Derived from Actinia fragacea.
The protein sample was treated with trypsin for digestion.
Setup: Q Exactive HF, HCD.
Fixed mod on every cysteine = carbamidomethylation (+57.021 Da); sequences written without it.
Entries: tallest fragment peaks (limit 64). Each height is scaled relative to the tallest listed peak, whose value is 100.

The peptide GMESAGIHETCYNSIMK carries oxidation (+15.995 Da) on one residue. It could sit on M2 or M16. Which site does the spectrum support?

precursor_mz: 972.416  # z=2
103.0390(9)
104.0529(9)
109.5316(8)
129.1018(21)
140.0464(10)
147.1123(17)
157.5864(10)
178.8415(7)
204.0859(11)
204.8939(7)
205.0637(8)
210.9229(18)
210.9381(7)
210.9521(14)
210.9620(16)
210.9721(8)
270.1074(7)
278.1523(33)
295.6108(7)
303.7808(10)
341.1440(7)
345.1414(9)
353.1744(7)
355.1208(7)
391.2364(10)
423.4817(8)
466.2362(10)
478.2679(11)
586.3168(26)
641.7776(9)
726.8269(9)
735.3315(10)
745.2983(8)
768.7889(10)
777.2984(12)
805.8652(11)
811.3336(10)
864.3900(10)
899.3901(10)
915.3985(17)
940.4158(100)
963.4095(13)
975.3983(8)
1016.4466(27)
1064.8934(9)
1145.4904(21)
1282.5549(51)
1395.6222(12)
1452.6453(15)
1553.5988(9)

Take y2 at 278.1523, y8 at 1016.4466 and y10 at 1282.5549: this evidence fits M2 and not M16. Position of the modification: M2. Written out: GM(ox)ESAGIHETCYNSIMK.

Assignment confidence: 99%
Ions assigned:
  147.1123 y1
  278.1523 y2
  391.2364 y3
  478.2679 y4
  915.3985 y7
  1016.4466 y8
  1145.4904 y9
  1282.5549 y10
  641.7776 y10^2
  1395.6222 y11
  1452.6453 y12
  726.8269 y12^2
  805.8652 y14^2
  205.0637 b2
  1553.5988 b14
  777.2984 b14^2
  129.1018 y1-H2O
  270.1074 b3-CH4SO
  768.7889 b14-NH3^2
  940.4158 prec-CH4SO^2
  963.4095 prec-H2O^2
  345.1414 int. ESAG
  104.0529 imm M